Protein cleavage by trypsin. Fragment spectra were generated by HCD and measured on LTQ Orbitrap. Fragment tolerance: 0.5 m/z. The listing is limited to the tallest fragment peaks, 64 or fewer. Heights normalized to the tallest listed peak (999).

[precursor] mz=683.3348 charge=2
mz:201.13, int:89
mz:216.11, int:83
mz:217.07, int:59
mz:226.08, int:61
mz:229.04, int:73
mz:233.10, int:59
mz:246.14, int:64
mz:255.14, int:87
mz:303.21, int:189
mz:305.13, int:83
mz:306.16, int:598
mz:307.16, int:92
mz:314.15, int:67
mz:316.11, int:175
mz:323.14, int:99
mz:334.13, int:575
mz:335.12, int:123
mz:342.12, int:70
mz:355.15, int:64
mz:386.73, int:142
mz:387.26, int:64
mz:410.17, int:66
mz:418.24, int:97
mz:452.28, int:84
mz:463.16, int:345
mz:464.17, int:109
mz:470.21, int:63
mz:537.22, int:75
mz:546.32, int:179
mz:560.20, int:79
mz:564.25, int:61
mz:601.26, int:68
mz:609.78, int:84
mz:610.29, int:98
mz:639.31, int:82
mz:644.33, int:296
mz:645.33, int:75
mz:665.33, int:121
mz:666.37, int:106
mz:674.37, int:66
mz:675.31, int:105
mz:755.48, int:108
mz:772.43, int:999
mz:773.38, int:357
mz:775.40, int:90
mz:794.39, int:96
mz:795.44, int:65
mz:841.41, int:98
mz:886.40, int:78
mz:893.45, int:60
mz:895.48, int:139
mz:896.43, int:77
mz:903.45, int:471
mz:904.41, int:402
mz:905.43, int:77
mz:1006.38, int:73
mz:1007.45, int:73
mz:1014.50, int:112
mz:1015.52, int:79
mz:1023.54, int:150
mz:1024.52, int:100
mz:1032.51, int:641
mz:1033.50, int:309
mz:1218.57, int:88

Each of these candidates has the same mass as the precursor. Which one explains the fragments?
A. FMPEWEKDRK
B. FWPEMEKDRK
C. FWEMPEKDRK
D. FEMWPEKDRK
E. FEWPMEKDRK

(C)
Tally of matched b and y ions: 7 for A, 10 for B, 14 for C, 9 for D and 11 for E.

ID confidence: very high, 99%
What each peak is:
y2 +RK 303.21
y3 +D 418.24
y4 +K 546.32
y5 +E 675.31
y6 +P 772.43
y6++ 386.73
y7 +M 903.45
y7++ 452.28
y8 +E 1032.51
y9 +W 1218.57
y9++ 609.78
b2 +FW 334.13
b3 +E 463.16
y6-NH3 755.48
y7-NH3 886.40
y8-H2O 1014.50
b2-H2O 316.11
a2 306.16
b3 iso1 464.17
y6 iso1 773.38
y8 iso1 1033.50